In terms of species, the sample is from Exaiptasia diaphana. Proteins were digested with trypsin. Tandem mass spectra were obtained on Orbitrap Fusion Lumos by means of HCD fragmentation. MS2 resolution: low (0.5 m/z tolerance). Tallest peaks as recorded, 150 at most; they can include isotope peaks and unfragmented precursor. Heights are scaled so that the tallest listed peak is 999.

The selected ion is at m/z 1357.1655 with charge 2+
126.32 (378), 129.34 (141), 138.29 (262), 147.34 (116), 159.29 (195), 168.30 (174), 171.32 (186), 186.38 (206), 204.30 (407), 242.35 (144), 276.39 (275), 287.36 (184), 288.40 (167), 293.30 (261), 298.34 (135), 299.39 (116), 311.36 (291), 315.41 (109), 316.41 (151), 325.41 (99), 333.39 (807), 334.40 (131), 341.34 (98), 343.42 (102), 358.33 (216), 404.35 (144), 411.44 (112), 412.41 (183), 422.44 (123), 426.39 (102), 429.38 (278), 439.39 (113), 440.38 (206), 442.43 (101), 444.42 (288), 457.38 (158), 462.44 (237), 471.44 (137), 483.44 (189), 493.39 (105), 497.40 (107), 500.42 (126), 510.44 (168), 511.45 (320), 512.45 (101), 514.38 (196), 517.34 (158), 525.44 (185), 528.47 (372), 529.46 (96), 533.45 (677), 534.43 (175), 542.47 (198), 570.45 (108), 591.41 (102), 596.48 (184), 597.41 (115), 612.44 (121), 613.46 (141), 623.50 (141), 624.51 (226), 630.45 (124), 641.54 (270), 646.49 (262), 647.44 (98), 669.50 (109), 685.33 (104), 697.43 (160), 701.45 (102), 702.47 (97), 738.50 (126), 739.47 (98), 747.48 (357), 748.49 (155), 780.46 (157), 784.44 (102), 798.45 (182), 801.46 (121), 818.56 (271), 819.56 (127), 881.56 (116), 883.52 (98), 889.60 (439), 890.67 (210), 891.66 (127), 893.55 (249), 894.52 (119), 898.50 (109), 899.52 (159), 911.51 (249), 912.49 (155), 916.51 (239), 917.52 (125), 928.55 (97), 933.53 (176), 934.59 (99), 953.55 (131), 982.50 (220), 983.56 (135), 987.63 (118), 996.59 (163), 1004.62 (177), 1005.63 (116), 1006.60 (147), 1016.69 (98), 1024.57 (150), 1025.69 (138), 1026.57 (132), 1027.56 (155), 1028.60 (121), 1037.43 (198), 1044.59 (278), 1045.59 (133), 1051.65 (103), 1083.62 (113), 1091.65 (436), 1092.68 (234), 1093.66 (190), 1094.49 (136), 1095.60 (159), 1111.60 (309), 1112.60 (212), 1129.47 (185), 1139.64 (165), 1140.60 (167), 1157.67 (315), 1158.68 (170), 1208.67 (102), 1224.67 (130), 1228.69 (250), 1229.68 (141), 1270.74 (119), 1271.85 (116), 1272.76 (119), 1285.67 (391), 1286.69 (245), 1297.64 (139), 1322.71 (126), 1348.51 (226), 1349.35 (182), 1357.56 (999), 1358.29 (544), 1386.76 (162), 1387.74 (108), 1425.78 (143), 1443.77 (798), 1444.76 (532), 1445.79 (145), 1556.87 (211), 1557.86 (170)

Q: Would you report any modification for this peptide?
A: Yes, as follows: carbamidomethylation on C8.

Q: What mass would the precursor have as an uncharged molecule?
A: 2712.316 Da. Working: subtract the proton mass 1.00728 from the m/z, then multiply by 2.

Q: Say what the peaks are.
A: 147.34 = y1 +K | 333.39 = y2 +W | 462.44 = y3 +E | 533.45 = y4 +A | 646.49 = y5 +I | 747.48 = y6 +T | 818.56 = y7 +A | 889.60 = y8 +A | 1004.62 = y9 +D | 1091.65 = y10 +S | 1228.69 = y11 +H | 1285.67 = y12 +G | 1386.76 = y13 +T | 1443.77 = y14 +G | 1556.87 = y15 +I | 171.32 = b2 +VA | 242.35 = b3 +A | 343.42 = b4 +T | 457.38 = b5 +N | 528.47 = b6 +A | 641.54 = b7 +L | 801.46 = b8 +C[Carbamidomethyl] | 916.51 = b9 +D | 1044.59 = b10 +Q | 1157.67 = b11 +L | 1270.74 = b12 +I | 987.63 = y9-NH3 | 1425.78 = y14-H2O | 439.39 = b5-H2O | 440.38 = b5-NH3 | 510.44 = b6-H2O | 511.45 = b6-NH3 | 623.50 = b7-H2O | 624.51 = b7-NH3 | 784.44 = b8-NH3 | 898.50 = b9-H2O | 899.52 = b9-NH3 | 1027.56 = b10-NH3 | 1139.64 = b11-H2O | 1140.60 = b11-NH3 | 429.38 = a5 | 500.42 = a6 | 613.46 = a7 | 1348.51 = precursor-H2O²⁺ | 159.29 = imm W | 512.45 = b6-NH3 isotope | 529.46 = b6 isotope | 534.43 = y4 isotope | 647.44 = y5 isotope | 748.49 = y6 isotope | 819.56 = y7 isotope | 890.67 = y8 isotope | 917.52 = b9 isotope | 1005.63 = y9 isotope | 1028.60 = b10-NH3 isotope | 1045.59 = b10 isotope | 1092.68 = y10 isotope | 1158.68 = b11 isotope | 1229.68 = y11 isotope | 1271.85 = b12 isotope | 1286.69 = y12 isotope | 1387.74 = y13 isotope | 1444.76 = y14 isotope | 1557.86 = y15 isotope

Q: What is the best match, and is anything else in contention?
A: VAATNALC[Carbamidomethyl]DQLIGTGHSDAATIAEWK (prob. 0.99)

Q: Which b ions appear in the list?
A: b2, b3, b4, b5, b6, b7, b8, b9, b10, b11 and b12.

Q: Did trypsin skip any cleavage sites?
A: It has none.

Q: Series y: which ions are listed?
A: y1, y2, y3, y4, y5, y6, y7, y8, y9, y10, y11, y12, y13, y14 and y15.